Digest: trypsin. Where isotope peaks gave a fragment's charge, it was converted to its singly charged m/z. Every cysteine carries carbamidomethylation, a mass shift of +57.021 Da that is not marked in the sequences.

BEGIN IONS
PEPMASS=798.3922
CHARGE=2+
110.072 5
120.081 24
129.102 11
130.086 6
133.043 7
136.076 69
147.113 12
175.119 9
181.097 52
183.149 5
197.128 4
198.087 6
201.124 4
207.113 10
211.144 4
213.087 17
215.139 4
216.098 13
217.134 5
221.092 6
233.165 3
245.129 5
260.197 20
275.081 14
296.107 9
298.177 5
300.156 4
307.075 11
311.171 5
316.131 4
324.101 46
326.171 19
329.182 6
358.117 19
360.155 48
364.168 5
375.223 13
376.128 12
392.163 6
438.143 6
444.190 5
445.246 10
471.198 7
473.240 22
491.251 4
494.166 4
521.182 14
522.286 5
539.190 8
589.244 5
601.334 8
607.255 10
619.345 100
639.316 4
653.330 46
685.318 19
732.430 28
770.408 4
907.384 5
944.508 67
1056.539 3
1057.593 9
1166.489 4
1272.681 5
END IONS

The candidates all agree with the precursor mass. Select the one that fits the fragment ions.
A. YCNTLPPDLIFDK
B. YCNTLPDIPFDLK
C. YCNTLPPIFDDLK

B, peptide YCNTLPDIPFDLK. Totals of matched b and y ions: 8 for A, 11 for B and 9 for C.

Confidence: confident, 99%
Assignments: 120.081 (Imm-F), 129.102 (y1-H2O), 130.086 (y1-NH3), 133.043 (Imm-C(cam)), 136.076 (Imm-Y), 147.113 (y1), 183.149 (int(LP-CO)), 197.128 (int(TL-H2O)), 198.087 (int(NT-H2O)), 211.144 (int(LP)), 213.087 (int(PD)), 215.139 (int(TL)), 216.098 (int(NT)), 217.134 (int(PF-CO)), 245.129 (int(PF)), 260.197 (y2), 275.081 (int(CN)), 296.107 (a2), 311.171 (int(NTL-H2O)), 324.101 (b2), 326.171 (int(LPD)), 329.182 (int(NTL)), 358.117 (int(CNT-H2O)), 360.155 (int(PFD)), 375.223 (y3), 376.128 (int(CNT)), 438.143 (b3), 473.240 (int(DIPF)), 521.182 (b4-H2O), 539.190 (b4), 601.334 (y5-H2O), 619.345 (y5), 685.318 (int(PDIPFD)), 732.430 (y6), 944.508 (y8), 1057.593 (y9), 1272.681 (y11)